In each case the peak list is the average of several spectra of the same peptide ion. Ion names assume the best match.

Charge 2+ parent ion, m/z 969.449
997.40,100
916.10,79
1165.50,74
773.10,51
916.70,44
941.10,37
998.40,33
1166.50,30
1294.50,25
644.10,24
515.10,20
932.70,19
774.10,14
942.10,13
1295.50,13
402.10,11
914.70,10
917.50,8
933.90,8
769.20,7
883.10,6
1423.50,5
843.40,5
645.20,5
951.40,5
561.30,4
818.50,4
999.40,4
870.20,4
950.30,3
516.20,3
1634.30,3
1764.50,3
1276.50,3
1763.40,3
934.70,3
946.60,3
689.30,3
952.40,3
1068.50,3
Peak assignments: 561.30 y(5), 689.30 y(7) +GA, 843.40 y(9) +PG, 997.40 y(11) +PG, 1068.50 y(12) +A, 1165.50 y(13) +P, 1294.50 y(14) +E, 1423.50 y(15) +E, 818.50 y(17)++ +VL, 402.10 b(3) +[Acetyl]-MEV, 515.10 b(4) +L, 644.10 b(5) +E, 773.10 b(6) +E, 870.20 b(7) +P, 1276.50 y(14)-H2O, 516.20 b(4) isotope, 645.20 b(5) isotope, 774.10 b(6) isotope, 998.40 y(11) isotope, 1166.50 y(13) isotope, 1295.50 y(14) isotope
Proposed peptide: [Acetyl]-MEVLEEPAPGPGGADAAER, probability 0.99
Calculated monoisotopic mass: 1936.8837 Da
Intensity explained: 63%
From protein: Multidrug and toxin extrusion protein 1 (Slc47a1, Q5I0E9)
Position in protein: 1-19
Organism: Rattus norvegicus
Residues whose order the peaks leave open: M1-E2, P9-G10, P11-G12, G13-A14, D15-R19

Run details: Taxonomy: Rattus norvegicus. Which fragmentation method? CID. Expect fragment mass errors of up to 0.5 m/z.